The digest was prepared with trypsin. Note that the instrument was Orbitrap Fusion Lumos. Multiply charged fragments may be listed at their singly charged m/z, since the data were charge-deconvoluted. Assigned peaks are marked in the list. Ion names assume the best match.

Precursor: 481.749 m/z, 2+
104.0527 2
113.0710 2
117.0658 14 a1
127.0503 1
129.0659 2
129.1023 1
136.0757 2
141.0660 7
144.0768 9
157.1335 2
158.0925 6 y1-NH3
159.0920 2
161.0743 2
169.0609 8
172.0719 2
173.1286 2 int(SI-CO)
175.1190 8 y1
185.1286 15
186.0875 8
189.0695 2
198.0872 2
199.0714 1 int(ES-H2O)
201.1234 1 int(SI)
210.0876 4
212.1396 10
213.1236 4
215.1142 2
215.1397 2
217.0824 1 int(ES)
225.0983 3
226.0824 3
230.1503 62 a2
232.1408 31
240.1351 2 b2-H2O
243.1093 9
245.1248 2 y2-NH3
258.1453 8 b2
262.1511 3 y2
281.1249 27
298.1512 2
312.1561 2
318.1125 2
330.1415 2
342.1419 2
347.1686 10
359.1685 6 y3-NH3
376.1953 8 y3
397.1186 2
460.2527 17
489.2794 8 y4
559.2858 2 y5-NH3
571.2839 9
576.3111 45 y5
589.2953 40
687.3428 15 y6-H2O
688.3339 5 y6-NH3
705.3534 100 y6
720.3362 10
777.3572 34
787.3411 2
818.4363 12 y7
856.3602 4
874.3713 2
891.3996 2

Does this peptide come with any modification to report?
Yes. To report: carbamidomethylation on the N-terminus.

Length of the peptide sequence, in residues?
Peptide length = 8 residues.

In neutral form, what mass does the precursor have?
Multiplying (m/z − 1.00728) by 2 gives a neutral mass of 961.483 Da.

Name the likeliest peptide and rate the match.
[Carbamidomethyl]-SLESINSR
Match probability: 0.85

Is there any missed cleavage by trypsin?
Missed cleavages: none.

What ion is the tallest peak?
m/z 705.3534, ion y6, the last 6 residues (ESINSR), charge 1+.